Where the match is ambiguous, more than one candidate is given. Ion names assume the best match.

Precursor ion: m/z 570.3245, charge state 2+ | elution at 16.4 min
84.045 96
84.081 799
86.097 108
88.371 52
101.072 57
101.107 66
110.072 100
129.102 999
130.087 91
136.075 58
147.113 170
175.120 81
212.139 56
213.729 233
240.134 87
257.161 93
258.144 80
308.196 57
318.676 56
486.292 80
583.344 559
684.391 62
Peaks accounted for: 147.113 [y1] | 486.292 [y4] | 583.344 [y5] | 684.391 [y6] | 257.161 [b2] | 129.102 [y1-H2O] | 130.087 [y1-NH3] | 258.144 [y2-H2O] | 240.134 [b2-NH3] | 318.676 [b6-H2O++] | 101.107 [a1] | 308.196 [internal-PPL] | 84.045 [imm(E-H2O)] | 84.081 [imm(K-NH3)] | 86.097 [imm(L/I)] | 101.072 [imm(Q)]
Shortlist:
#1 KQQATPPLEK: confident, 99%
Modifications: none | Chemical formula: C50H86N14O16 | Error: -0.2 ppm | Share of listed intensity explained: 86% | Backbone bonds with an ion: 5 of 9 | Species: Dreissena polymorpha

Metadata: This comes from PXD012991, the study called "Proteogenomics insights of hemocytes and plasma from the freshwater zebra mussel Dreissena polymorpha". Sample: Dreissena polymorpha. Protein digestion was performed with trypsin. MS instrument: Q Exactive.